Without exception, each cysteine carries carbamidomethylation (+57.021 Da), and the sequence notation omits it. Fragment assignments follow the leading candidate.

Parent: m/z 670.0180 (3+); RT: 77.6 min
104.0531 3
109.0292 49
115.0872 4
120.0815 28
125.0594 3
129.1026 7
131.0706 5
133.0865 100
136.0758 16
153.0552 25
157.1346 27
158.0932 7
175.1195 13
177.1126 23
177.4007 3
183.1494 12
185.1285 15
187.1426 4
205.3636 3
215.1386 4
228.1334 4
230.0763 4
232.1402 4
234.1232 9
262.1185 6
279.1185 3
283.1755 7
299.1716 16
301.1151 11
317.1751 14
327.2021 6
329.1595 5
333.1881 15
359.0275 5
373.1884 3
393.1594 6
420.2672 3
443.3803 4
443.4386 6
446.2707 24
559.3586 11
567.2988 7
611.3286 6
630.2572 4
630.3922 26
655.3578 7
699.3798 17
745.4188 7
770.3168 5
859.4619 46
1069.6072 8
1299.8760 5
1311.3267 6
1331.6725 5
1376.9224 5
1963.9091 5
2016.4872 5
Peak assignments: 859.46 (y8) | 120.08 (imm F) | 157.13 (a2) | 630.39 (y6) | 446.27 (y4) | 299.17 (b3) | 333.19 (y3) | 185.13 (b2) | 175.12 (y1) | 559.36 (y5) | 301.12 (int. NDA) | 1069.61 (y10) | 158.09 (y1-NH3) | 745.42 (y7) | 393.16 (int. NFM) | 232.14 (y2) | 104.05 (imm M)
Likeliest peptide: ALNFMFTNPLNDAIITGR [very high]
PTMs: none; Precursor error: +3.7 ppm; Matched intensity: 39%; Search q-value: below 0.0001; Protein match: Uncharacterized protein (FUT82_09000, A0A0B7GVG6); Observed mass: 2007.032 Da; Order not fixed by the main ion series: A1-L2, F4-N8, P9-L10

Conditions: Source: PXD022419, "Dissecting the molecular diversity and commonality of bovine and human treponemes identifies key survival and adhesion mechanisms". Sample details: material: cell pellet. The peptides come from proteins digested with trypsin. Data acquired on Q Exactive.